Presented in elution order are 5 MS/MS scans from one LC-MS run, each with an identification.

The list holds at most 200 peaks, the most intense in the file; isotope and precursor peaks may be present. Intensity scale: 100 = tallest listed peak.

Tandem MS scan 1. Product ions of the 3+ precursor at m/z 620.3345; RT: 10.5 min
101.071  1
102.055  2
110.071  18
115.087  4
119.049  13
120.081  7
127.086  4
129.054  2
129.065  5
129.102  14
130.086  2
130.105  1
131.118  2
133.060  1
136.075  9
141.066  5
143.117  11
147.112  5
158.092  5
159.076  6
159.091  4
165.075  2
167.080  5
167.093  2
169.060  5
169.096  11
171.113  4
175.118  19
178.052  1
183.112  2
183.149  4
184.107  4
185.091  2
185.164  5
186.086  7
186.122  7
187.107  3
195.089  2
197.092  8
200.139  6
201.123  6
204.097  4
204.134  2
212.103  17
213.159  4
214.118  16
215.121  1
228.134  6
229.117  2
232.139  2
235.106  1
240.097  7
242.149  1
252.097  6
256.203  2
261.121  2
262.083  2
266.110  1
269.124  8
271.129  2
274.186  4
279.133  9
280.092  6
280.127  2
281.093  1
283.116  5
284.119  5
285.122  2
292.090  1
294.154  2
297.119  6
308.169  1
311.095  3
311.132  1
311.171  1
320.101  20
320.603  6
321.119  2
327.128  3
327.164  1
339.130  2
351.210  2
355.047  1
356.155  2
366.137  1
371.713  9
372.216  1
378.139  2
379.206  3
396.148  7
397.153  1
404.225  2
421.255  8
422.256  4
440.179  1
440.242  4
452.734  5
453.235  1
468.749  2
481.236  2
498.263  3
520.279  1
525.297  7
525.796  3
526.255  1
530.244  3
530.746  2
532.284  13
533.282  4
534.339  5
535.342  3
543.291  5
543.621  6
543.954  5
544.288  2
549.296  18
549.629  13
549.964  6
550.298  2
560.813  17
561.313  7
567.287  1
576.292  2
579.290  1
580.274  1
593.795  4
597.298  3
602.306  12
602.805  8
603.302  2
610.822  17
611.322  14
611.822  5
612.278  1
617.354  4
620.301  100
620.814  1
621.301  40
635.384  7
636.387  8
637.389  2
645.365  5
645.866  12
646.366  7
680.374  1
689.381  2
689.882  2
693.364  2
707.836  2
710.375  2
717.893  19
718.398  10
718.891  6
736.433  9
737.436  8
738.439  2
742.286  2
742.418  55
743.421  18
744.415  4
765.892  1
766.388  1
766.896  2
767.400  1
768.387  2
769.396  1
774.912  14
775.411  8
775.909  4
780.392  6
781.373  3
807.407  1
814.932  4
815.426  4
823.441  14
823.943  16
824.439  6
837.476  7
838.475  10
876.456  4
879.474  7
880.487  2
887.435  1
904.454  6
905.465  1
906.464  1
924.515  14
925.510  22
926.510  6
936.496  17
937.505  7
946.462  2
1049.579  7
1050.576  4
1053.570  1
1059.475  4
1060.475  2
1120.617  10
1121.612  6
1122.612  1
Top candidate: VNPNGSGIALGHPLGATGAR, almost certain
Chemical formula: C79H131N27O25; Protein: acetyl-CoA C-acyltransferase (DDB_G0274339, Q86IY4)
Fragment matches: imm. H (110.07), y1-NH3 (158.09), y1 (175.12), a2 (186.12), b2-NH3 (197.09), b2 (214.12), b2 13C (215.12), int. GIA (242.15), int. PNG (269.12), int. LGH (308.17), b3 (311.17), int. PNGS (356.16), y8 2+ (371.71), y8 2+ 13C (372.22), int. ALGH (379.21), y4 (404.23), y9 2+ (440.24), y10 2+ (468.75), y11 2+ (525.30), y11 2+ 13C (525.80), y6 (532.28), y6 13C (533.28), y18 3+ (549.30), y18 3+ 13C (549.63), y18 3+ 13C2 (549.96), y18 3+ 13C3 (550.30), y12 2+ (560.81), y12 2+ 13C (561.31), y13 2+ (617.35), y7 (645.37), y14 2+ (645.87), y14 2+ 13C (646.37), y15-H2O 2+ (680.37), y15 2+ (689.38), y15 2+ 13C (689.88), y16 2+ (717.89), y16 2+ 13C (718.40), y8 (742.42), y8 13C (743.42), y17 2+ (774.91), y17 2+ 13C (775.41), y17 2+ 13C2 (775.91), y18-NH3 2+ (814.93), y18 2+ (823.44), y18 2+ 13C (823.94), y18 2+ 13C2 (824.44), y9 (879.47), y10 (936.50), y10 13C (937.51), y11 (1049.58), y11 13C (1050.58), y12 (1120.62), y12 13C (1121.61), y12 13C2 (1122.61)

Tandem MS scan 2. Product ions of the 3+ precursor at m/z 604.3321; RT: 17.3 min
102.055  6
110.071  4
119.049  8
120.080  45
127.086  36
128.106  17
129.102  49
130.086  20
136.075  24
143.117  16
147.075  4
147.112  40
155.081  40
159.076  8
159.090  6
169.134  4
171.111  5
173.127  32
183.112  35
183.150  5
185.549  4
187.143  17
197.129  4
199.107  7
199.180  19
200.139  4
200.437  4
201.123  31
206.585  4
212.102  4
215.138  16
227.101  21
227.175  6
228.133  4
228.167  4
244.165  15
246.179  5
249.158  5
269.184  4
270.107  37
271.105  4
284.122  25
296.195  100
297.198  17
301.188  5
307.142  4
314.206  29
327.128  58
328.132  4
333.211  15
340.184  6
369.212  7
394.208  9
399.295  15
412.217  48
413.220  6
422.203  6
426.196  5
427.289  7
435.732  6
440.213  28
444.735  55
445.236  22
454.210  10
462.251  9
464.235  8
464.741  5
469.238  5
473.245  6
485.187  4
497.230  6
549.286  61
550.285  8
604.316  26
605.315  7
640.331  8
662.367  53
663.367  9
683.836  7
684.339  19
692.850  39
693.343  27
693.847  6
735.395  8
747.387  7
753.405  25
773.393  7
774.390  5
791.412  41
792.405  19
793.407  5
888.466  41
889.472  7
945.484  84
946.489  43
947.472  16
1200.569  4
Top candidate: VTLIPGDGIGPEISESVK, almost certain
Chemical formula: C80H135N19O28; Protein: Isocitrate dehydrogenase [NAD] regulatory subunit A, mitochondrial (idhA, Q55BI2)
Fragment matches: imm. E (102.06), int. PG-CO (127.09), y1-H2O (129.10), y1-NH3 (130.09), int. GI-CO (143.12), y1 (147.11), int. PG (155.08), int. GI (171.11), a2 (173.13), b2-H2O (183.11), int. TL-CO (187.14), int. TL-H2O (197.13), int. PE-CO (199.11), int. LI-CO (199.18), b2 (201.12), int. TL (215.14), int. PE (227.10), int. LI (227.18), int. GIG (228.13), y2-H2O (228.17), y2 (246.18), int. PGD (270.11), int. GPE (284.12), b3-H2O (296.20), b3-H2O 13C (297.20), b3 (314.21), int. PGDG (327.13), int. PGDG 13C (328.13), y3 (333.21), int. PEI (340.18), a4 (399.30), b4 (427.29), y8-H2O 2+ (435.73), int. PGDGI (440.21), y8 2+ (444.74), y8 2+ 13C (445.24), y4 (462.25), y9-H2O 2+ (464.24), y9-H2O 2+ 13C (464.74), y9 2+ (473.25), int. PGDGIG (497.23), y5 (549.29), y5 13C (550.29), y6 (662.37), y6 13C (663.37), y14-H2O 2+ (683.84), y14-NH3 2+ (684.34), y14 2+ (692.85), b8-H2O (735.40), b8 (753.41), y7-H2O (773.39), y7-H2O 13C (774.39), y7 (791.41), y8 (888.47), y8 13C (889.47), y9 (945.48), y9 13C (946.49)

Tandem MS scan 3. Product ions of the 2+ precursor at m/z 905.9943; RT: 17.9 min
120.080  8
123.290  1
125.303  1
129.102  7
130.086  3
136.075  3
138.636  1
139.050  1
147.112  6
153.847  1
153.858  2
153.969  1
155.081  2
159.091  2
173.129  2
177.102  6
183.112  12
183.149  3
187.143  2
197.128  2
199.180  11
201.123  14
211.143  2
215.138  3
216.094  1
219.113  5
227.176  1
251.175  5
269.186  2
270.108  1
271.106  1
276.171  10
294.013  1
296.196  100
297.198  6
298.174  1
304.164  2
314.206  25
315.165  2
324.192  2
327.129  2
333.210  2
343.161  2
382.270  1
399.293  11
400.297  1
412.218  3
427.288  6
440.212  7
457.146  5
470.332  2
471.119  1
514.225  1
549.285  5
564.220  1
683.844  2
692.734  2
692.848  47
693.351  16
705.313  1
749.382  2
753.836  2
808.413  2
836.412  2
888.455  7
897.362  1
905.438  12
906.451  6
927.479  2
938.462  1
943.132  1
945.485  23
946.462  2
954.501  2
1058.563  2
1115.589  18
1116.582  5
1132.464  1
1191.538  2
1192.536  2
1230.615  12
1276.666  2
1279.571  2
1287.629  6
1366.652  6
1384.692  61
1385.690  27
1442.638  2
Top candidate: VTLIPGDGIGPEISESVK, almost certain
Chemical formula: C80H135N19O28; Protein: Isocitrate dehydrogenase [NAD] regulatory subunit A, mitochondrial (idhA, Q55BI2)
Fragment matches: y1-H2O (129.10), y1-NH3 (130.09), y1 (147.11), int. PG (155.08), a2 (173.13), b2-H2O (183.11), int. IP-CO (183.15), int. TL-CO (187.14), int. TL-H2O (197.13), int. LI-CO (199.18), b2 (201.12), int. IP (211.14), int. TL (215.14), int. LI (227.18), int. PGD (270.11), b3-H2O (296.20), b3-H2O 13C (297.20), b3 (314.21), int. PGDG (327.13), y3 (333.21), int. GDGI (343.16), a4 (399.29), a4 13C (400.30), b4 (427.29), int. PGDGI (440.21), y5 (549.29), y14-H2O 2+ (683.84), y14 2+ (692.85), y14 2+ 13C (693.35), y15 2+ (749.38), y8 (888.46), y9-H2O (927.48), y9 (945.49), y10 (1058.56), y11 (1115.59), y11 13C (1116.58), y12 (1230.62), y13 (1287.63), y14 (1384.69), y14 13C (1385.69)

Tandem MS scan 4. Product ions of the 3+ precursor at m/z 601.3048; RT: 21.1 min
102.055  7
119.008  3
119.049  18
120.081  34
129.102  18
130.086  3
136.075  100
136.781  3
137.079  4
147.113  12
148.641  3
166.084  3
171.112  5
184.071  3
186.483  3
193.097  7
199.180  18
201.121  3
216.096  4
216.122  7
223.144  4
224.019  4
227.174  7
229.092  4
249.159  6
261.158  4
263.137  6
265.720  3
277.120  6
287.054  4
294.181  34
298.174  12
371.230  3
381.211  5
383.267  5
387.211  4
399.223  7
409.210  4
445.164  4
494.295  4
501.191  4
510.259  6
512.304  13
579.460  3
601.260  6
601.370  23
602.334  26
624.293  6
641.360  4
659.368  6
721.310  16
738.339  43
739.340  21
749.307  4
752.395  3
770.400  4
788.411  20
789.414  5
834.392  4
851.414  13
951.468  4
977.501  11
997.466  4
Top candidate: TPSLIFEYINNTDFK, almost certain
Chemical formula: C84H124N18O26; Protein: Casein kinase II subunit alpha (casK, Q02720)
Fragment matches: imm. E (102.06), imm. F (120.08), y1-H2O (129.10), y1-NH3 (130.09), imm. Y (136.08), imm. Y 13C (137.08), y1 (147.11), a2 (171.11), int. LI-CO (199.18), int. SL (201.12), int. NT (216.10), int. LI (227.17), int. NN (229.09), int. IF (261.16), y2 (294.18), int. PSL (298.17), a4 (371.23), b4-H2O (381.21), b4 (399.22), y3 (409.21), int. NNTD (445.16), b5-H2O (494.30), y4 (510.26), b5 (512.30), y5 (624.29), b6-H2O (641.36), b6 (659.37), y6-NH3 (721.31), y6 (738.34), y6 13C (739.34), b7-H2O (770.40), b7 (788.41), b7 13C (789.41), y7-NH3 (834.39), y7 (851.41), b8 (951.47), y8-NH3 (997.47)

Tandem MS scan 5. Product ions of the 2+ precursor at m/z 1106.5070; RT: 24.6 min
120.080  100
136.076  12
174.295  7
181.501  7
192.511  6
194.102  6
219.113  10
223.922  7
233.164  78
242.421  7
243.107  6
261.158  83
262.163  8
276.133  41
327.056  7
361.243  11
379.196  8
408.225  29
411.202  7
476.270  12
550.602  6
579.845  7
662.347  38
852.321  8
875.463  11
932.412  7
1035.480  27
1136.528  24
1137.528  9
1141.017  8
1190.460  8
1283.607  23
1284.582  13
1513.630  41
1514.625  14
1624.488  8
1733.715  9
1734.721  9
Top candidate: FLFAGYDDFTC(+57.02)NVWDTLK, almost certain
Chemical formula: C104H142N22O30S; Protein: Guanine nucleotide-binding protein subunit beta (gpbA, P36408)
Fragment matches: imm. F (120.08), imm. Y (136.08), int. FA (219.11), a2 (233.16), b2 (261.16), b2 13C (262.16), int. FAG (276.13), y3 (361.24), b3 (408.23), y4 (476.27), y5 (662.35), y7 (875.46), y8 (1035.48), y9 (1136.53), y9 13C (1137.53), y10 (1283.61), y12 (1513.63), y12 13C (1514.63), y14 (1733.72), y14 13C (1734.72)

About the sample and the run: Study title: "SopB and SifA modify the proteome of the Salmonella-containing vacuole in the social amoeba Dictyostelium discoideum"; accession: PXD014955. Species in the dataset: Dictyostelium discoideum and Salmonella enterica subsp. enterica serovar Typhimurium str. 14028S. The sample: fraction: gel slice 7. Digestion protease: trypsin. Acquisition: HCD on Q Exactive.